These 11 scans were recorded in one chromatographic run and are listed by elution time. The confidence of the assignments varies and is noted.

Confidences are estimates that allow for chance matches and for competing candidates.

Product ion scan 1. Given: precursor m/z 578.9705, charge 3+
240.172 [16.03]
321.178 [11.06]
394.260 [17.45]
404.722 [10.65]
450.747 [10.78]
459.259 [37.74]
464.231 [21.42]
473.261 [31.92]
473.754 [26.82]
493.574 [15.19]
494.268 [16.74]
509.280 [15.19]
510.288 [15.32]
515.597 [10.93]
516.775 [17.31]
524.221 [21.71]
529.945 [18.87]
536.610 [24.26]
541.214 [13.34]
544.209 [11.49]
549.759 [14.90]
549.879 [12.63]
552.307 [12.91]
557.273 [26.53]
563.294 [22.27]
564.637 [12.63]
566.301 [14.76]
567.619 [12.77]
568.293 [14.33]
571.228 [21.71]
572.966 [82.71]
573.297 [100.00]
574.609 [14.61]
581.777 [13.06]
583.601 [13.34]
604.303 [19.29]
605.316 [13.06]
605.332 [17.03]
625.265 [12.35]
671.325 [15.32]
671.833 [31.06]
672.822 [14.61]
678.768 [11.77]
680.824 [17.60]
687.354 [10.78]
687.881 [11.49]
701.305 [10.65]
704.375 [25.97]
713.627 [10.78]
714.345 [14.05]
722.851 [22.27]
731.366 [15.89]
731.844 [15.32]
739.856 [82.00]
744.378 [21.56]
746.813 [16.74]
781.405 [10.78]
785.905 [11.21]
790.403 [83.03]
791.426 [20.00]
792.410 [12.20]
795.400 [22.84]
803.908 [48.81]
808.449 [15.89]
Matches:
#1 KKHDLWHSVNQNTK (confidence 99%)
PTMs: none
Cleavages seen: 11 of 13
Fragment annotation: precursor-NH3^3 = 573.30 | y7 = 790.40 | precursor-H2O^3 = 572.97 | y12^2 = 739.86 | y13^2 = 803.91 | b7^2 = 473.26 | y9^2 = 557.27 | y13-NH3^2 = 795.40 | b12^2 = 744.38 | y8^2 = 464.23 | b6-NH3 = 791.43 | y5 = 604.30 | b3 = 394.26 | b8^2 = 516.78 | b5-NH3 = 605.33 | int(KHDL) = 494.27 | b2-NH3 = 240.17 | b6 = 808.45 | y11^2 = 671.33 | y12^3 = 493.57 | b4 = 509.28 | b9^2 = 566.30 | y10-NH3^2 = 605.32 | b13-H2O^2 = 785.91 | b11^2 = 687.35 | b6^2 = 404.72

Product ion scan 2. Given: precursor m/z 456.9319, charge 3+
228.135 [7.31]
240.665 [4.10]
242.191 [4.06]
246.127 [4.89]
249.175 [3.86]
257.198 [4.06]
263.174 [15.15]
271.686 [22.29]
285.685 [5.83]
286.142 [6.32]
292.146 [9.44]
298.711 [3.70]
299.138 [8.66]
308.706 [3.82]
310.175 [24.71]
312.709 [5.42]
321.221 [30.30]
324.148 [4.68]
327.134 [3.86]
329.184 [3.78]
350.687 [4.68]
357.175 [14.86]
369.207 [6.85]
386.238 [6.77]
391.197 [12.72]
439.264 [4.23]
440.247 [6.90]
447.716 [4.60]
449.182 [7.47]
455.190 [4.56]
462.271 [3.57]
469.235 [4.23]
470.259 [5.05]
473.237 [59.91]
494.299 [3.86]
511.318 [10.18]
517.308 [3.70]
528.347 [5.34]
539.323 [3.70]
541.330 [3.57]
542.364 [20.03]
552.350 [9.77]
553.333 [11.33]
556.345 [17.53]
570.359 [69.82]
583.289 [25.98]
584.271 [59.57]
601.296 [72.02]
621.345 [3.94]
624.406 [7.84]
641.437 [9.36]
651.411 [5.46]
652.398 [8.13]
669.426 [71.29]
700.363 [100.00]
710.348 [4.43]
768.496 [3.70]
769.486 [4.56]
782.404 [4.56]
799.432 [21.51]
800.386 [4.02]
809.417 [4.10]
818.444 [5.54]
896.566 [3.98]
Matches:
#1 KKEAIVVQYYK (confidence 99%)
PTMs: none
Cleavages seen: 7 of 10
Fragment annotation: y5 = 700.36 | y4 = 601.30 | b6 = 669.43 | b5 = 570.36 | y3 = 473.24 | y4-NH3 = 584.27 | y4-H2O = 583.29 | y2 = 310.18 | y6 = 799.43 | a5 = 542.36 | int(VQY) = 391.20 | b5-NH3 = 553.33 | b5-H2O = 552.35 | a6 = 641.44 | int(YY-CO) = 299.14 | b6-NH3 = 652.40 | int(VQ) = 228.14 | b4-NH3 = 440.25 | b3 = 386.24 | b5^2 = 285.69 | b6-H2O = 651.41 | y5^2 = 350.69 | int(QYY) = 455.19 | y6-NH3 = 782.40 | b4-H2O = 439.26 | b2 = 257.20 | int(YY) = 327.13 | b7 = 768.50

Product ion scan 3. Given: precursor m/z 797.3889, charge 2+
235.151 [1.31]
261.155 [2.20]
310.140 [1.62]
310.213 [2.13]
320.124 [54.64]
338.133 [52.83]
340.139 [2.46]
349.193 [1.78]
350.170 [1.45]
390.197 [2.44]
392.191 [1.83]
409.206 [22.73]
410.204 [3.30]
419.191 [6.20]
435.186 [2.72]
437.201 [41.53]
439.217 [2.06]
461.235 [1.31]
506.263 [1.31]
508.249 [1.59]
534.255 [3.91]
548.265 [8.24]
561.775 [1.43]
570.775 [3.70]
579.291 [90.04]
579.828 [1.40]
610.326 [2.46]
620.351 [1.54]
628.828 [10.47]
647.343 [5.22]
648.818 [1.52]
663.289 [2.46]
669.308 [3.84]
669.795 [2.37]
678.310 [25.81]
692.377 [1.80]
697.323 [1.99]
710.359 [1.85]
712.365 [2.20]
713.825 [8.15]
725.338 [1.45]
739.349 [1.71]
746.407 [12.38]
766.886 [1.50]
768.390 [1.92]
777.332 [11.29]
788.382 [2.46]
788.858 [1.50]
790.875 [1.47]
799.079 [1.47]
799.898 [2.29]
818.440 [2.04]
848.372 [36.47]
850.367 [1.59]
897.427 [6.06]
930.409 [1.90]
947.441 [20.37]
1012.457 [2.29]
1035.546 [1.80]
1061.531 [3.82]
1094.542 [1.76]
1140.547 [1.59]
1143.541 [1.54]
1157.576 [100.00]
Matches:
#1 SSYVPLVANDSAENK (confidence 99%)
PTMs: none
Cleavages seen: 12 of 14
Fragment annotation: y11 = 1157.58 | y11^2 = 579.29 | b3-H2O = 320.12 | b3 = 338.13 | b4 = 437.20 | y8 = 848.37 | a4 = 409.21 | y9 = 947.44 | b7 = 746.41 | y7 = 777.33 | y12^2 = 628.83 | y5 = 548.27 | b4-H2O = 419.19 | b6 = 647.34 | b5 = 534.26 | y11-NH3^2 = 570.78 | y6 = 663.29 | precursor-H2O^2 = 788.38 | y3 = 390.20 | y2 = 261.16 | int(VPL) = 310.21 | y9-NH3 = 930.41 | y13^2 = 710.36 | a3 = 310.14 | y11-NH3 = 1140.55 | int(SYV) = 350.17 | y4 = 461.24 | a5 = 506.26

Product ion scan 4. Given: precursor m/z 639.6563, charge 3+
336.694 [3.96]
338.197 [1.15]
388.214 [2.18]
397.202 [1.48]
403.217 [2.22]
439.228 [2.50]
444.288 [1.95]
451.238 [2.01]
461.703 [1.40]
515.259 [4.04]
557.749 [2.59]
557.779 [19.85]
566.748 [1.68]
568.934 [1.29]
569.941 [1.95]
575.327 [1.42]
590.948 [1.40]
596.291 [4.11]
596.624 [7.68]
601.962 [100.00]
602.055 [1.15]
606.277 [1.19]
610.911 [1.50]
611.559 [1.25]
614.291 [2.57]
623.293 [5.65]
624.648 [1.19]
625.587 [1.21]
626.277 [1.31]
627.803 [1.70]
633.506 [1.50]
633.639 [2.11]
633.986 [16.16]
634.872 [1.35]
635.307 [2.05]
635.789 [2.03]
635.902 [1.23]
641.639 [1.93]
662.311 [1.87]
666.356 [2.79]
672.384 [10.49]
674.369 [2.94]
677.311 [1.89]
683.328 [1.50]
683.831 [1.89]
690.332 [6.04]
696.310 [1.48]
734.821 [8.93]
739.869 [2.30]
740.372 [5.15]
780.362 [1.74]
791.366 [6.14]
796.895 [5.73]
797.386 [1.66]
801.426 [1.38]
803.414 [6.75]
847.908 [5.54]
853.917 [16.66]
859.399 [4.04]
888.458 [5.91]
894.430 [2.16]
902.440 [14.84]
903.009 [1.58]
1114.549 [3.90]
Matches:
#1 SLMDLINETPDEILGTR (confidence 60%)
Fragment annotation: precursor-NH3^3 = 633.99 | y7 = 803.41 | b10 = 1114.55 | y11-NH3^2 = 614.29

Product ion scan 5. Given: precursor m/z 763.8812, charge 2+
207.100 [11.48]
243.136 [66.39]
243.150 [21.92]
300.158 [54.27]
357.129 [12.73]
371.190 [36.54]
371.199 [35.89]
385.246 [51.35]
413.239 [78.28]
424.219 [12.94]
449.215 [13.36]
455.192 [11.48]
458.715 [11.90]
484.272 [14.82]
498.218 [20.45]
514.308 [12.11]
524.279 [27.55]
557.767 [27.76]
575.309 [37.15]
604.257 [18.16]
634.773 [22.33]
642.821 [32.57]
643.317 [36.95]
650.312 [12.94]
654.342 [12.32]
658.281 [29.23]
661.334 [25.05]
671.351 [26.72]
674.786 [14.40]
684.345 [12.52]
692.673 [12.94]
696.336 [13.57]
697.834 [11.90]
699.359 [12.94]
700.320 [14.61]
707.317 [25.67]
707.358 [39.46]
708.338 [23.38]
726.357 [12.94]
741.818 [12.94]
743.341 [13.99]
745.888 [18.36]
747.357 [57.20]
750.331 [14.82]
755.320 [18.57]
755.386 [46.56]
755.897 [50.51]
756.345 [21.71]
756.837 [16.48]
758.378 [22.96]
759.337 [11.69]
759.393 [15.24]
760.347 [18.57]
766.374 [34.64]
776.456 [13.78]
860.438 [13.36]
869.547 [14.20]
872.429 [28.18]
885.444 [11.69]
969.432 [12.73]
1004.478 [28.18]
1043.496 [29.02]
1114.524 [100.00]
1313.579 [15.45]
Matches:
#1 IEGIAGNNFSSYVR (confidence 98%)
PTMs: none
Cleavages seen: 7 of 13
Fragment annotation: y10 = 1114.52 | b4 = 413.24 | b2 = 243.14 | b3 = 300.16 | a4 = 385.25 | y12^2 iso1 = 643.32 | int(EGIA) = 371.19 | y12^2 = 642.82 | y9 = 1043.50 | y7 = 872.43 | y10^2 = 557.77 | y4 = 524.28 | y6 = 758.38 | b5 = 484.27 | y8-NH3 = 969.43

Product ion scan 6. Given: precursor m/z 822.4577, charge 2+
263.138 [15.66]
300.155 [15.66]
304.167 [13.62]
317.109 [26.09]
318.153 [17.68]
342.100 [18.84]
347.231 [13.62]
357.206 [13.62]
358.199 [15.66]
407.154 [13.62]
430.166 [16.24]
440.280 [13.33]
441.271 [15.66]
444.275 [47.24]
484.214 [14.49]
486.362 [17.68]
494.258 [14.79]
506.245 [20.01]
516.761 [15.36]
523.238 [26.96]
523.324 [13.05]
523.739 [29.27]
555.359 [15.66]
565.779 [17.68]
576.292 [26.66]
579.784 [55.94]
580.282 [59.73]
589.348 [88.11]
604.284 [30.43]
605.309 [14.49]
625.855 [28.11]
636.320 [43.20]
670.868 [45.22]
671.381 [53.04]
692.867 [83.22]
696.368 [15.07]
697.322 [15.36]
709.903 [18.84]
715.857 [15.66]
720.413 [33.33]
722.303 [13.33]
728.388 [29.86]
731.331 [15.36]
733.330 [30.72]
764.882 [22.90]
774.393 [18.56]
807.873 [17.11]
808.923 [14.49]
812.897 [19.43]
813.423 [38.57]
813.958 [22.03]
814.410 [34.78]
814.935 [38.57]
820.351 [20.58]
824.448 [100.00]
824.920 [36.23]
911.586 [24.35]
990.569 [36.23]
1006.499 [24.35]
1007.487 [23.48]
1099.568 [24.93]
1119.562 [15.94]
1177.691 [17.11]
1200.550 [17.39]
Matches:
#1 FGVYHESPQLILIK (confidence 99%)
PTMs: none
Cleavages seen: 10 of 13
Fragment annotation: y10^2 = 589.35 | b12^2 = 692.87 | b10^2 iso1 = 580.28 | b10^2 = 579.78 | b11^2 = 636.32 | y12^2 = 720.41 | b6 = 733.33 | b5 = 604.28 | b9^2 iso1 = 523.74 | b9^2 = 523.24 | a5 = 576.29 | y8 = 911.59 | b7 = 820.35 | y4 = 486.36 | y10 = 1177.69 | b3 = 304.17

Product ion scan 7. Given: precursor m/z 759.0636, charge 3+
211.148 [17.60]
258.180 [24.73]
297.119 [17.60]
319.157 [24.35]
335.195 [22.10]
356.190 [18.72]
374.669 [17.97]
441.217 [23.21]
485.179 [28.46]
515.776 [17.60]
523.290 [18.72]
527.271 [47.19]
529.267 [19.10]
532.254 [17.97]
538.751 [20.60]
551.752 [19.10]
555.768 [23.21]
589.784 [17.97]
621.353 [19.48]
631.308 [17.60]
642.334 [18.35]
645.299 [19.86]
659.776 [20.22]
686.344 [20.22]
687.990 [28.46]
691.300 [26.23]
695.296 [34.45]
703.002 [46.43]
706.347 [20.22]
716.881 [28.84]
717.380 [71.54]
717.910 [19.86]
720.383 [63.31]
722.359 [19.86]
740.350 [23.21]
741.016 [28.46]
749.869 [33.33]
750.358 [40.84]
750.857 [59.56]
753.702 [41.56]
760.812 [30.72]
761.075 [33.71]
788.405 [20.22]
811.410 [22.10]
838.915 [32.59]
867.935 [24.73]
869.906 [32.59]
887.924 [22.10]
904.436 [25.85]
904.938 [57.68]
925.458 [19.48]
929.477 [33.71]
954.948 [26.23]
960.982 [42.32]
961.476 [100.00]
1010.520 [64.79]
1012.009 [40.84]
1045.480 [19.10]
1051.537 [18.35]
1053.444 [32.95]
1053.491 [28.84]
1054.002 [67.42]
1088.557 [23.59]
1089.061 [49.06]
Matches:
#1 VGVVLMEDGLKDDLASQGISTK (confidence 90%)
PTMs: none
Cleavages seen: 9 of 21
Fragment annotation: y19^2 = 1010.52 | y7 = 720.38 | y21^2 iso1 = 1089.06 | y18^2 = 960.98 | y16^2 = 838.92 | y14^2 = 716.88 | y17^2 = 904.44 | y21^2 = 1088.56 | y3 = 335.20 | b13^2 = 686.34 | y20-NH3^2 = 1051.54

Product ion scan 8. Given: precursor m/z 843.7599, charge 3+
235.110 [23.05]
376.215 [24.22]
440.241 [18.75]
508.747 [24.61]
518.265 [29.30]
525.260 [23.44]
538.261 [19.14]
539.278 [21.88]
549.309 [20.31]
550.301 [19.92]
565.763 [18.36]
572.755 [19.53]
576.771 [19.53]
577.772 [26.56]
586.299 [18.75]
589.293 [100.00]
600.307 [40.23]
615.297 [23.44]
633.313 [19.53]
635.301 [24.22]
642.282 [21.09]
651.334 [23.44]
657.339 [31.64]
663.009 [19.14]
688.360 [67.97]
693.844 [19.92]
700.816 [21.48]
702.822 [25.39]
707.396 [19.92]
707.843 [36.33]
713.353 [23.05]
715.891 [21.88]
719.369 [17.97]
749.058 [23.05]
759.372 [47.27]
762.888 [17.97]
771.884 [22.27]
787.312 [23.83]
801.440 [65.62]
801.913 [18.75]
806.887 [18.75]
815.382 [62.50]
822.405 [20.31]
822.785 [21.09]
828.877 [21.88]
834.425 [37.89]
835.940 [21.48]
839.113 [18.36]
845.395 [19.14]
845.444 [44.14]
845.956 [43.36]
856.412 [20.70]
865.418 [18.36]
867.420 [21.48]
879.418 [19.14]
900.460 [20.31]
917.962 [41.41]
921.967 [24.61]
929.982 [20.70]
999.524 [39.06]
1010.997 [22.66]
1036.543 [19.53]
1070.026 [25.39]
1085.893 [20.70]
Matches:
#1 KDWGLNWNSALETGGVLVGEEVR (confidence 90%)
PTMs: none
Cleavages seen: 7 of 22
Fragment annotation: y5 = 589.29 | y6 = 688.36 | y7 = 801.44 | b15^2 = 815.38 | b5 = 600.31 | b19^2 = 999.52 | b12^2 = 707.84 | b10-H2O^2 = 577.77 | b4-H2O^2 = 235.11 | b16-NH3^2 = 856.41 | y11-H2O^2 = 549.31 | b15-NH3^2 = 806.89

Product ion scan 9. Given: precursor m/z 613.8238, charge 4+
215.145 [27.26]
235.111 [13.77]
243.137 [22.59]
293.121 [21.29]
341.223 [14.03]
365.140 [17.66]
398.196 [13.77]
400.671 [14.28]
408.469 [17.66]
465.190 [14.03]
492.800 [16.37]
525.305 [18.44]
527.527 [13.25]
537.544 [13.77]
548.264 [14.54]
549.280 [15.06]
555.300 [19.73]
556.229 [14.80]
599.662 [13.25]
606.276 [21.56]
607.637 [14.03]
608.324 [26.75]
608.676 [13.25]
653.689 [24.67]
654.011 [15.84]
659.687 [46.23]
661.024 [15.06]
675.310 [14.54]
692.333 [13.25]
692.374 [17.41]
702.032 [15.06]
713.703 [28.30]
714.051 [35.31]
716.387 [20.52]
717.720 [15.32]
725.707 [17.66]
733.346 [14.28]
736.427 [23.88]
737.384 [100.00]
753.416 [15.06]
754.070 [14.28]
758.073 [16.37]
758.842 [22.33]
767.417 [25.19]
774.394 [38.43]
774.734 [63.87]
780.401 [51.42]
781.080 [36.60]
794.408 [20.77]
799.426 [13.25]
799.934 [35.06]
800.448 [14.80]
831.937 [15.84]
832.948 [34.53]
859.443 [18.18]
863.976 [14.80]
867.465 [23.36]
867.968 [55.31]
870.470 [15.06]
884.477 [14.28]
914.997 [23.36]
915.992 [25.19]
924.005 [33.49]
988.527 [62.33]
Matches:
#1 IEAYELAEELKDIM[Oxidation]RPLFQK (confidence 90%)
PTMs: oxidation on M14
Cleavages seen: 9 of 19
Source protein: Ketol-acid reductoisomerase (NADP(+)) (ilvC, A0A444VYI4)
Residues: 283-302
Fragment annotation: y18^3 = 737.38 | y16^2 = 988.53 | y19^3 = 780.40 | y15^2 = 924.01 | y17^3 = 713.70 | y12^2 = 767.42 | y14^2 = 867.47 | y15-H2O^2 = 915.00 | b2 = 243.14 | b5 = 606.28 | y13^2 = 831.94 | b15^3 = 607.64

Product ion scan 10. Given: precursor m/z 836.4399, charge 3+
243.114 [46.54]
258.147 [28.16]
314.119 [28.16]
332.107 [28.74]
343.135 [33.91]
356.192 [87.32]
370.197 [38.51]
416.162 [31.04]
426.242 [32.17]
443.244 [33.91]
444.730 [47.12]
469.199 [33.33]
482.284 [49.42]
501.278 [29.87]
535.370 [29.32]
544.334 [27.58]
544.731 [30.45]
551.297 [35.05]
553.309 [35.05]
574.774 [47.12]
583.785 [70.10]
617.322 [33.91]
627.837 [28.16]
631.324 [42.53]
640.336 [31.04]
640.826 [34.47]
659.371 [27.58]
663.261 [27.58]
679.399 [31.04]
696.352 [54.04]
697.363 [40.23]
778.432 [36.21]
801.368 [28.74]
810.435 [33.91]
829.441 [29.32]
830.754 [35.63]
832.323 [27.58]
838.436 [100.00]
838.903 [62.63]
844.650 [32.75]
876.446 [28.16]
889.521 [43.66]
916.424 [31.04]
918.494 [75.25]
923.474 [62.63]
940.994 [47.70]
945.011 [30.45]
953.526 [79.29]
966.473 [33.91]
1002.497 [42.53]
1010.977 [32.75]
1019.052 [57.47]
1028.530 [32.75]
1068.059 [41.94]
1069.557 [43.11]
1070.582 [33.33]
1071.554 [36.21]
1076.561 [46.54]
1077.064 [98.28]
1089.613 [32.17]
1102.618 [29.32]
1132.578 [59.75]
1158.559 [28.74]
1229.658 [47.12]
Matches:
#1 QNIPDELLNEILINATYAPTHK (confidence 60%)
Fragment annotation: y19^2 iso1 = 1077.06 | b3 = 356.19 | b8 = 923.47 | y8^2 = 444.73 | y19^2 = 1076.56 | y9 = 1002.50 | y19-NH3^2 = 1068.06 | precursor-NH3^3 = 830.75 | y5 = 553.31

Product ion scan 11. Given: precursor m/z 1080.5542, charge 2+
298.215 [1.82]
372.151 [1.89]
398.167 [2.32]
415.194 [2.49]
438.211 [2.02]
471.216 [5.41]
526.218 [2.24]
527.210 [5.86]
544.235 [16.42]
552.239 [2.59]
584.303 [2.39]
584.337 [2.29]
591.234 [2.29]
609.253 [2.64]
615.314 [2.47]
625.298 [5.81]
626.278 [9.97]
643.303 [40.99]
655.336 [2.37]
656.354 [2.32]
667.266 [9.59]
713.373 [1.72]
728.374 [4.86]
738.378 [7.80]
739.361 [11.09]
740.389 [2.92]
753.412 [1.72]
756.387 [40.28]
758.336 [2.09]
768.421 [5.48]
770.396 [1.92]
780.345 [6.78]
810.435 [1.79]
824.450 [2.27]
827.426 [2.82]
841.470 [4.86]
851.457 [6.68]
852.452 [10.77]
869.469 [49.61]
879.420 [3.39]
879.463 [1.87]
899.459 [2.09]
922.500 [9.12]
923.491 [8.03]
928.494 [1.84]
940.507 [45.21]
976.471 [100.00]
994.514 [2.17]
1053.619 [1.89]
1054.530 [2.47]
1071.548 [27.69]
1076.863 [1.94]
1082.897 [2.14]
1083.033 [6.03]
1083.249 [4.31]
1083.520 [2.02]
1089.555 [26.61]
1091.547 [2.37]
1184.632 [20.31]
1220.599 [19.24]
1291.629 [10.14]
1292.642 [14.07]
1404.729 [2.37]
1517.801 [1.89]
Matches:
#1 TANQEVLLAMLPVLDDFDR (confidence 99%)
PTMs: none
Cleavages seen: 13 of 18
Source protein: Protein GrpE (grpE, A0A444W4F2)
Residues: 72-90
Fragment annotation: y8 = 976.47 | b8 = 869.47 | b9 = 940.51 | b6 = 643.30 | b7 = 756.39 | b10 = 1071.55 | y9 = 1089.56 | b11 = 1184.63 | y10 = 1220.60 | b5 = 544.24 | y11 iso1 = 1292.64 | b7-NH3 = 739.36 | b8-NH3 = 852.45 | y11 = 1291.63 | b6-NH3 = 626.28 | y5 = 667.27 | b9-H2O = 922.50 | b7-H2O = 738.38 | y6 = 780.35 | b8-H2O = 851.46 | b5-NH3 = 527.21 | b6-H2O = 625.30 | int(NQEV) = 471.22 | a8 = 841.47 | y7 = 879.42 | y4 = 552.24 | b4 = 415.19 | b10-NH3 = 1054.53 | y12 = 1404.73 | b4-NH3 = 398.17 | y17^2 = 994.51 | int(NQE) = 372.15 | y13 = 1517.80 | int(LLA) = 298.22

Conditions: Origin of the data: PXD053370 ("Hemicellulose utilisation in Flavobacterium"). Sample organism: Flavobacterium sp. F52. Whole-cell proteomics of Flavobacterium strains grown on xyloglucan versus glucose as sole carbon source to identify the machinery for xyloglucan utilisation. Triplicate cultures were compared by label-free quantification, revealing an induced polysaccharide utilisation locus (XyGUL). Sample conditions: strain: DSM2064 (UW101); material: whole cells; medium: minimal A medium with xyloglucan. Protease used: trypsin. These spectra were measured on Orbitrap Fusion.